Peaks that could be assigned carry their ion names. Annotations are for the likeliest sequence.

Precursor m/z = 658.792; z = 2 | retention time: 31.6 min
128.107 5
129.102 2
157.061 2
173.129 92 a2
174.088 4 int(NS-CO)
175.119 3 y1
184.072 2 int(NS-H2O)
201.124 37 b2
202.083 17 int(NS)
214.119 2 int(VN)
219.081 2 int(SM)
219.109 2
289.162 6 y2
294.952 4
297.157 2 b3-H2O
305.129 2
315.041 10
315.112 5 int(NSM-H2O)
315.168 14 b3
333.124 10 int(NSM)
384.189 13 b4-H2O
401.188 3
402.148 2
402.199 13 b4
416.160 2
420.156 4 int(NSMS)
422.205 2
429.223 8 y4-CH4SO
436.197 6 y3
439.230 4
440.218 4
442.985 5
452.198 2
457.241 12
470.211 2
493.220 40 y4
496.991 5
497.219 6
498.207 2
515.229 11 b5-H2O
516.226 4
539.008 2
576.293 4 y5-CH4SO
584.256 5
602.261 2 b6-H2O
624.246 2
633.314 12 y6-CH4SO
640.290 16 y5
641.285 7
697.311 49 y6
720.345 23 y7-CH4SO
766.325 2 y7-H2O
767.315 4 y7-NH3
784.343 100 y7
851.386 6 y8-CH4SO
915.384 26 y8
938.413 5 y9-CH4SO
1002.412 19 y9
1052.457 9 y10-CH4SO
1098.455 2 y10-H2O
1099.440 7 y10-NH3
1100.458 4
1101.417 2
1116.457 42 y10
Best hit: TVNSMSGFGM[Oxidation]NR (99%)
Modifications: oxidation on M10
Share of listed intensity explained: 86%
Backbone bonds with an ion: 10 of 11
Order not shown by the fragments: T1-V2

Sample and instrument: Organism of origin: Homo sapiens. The data were collected using HCD fragmentation.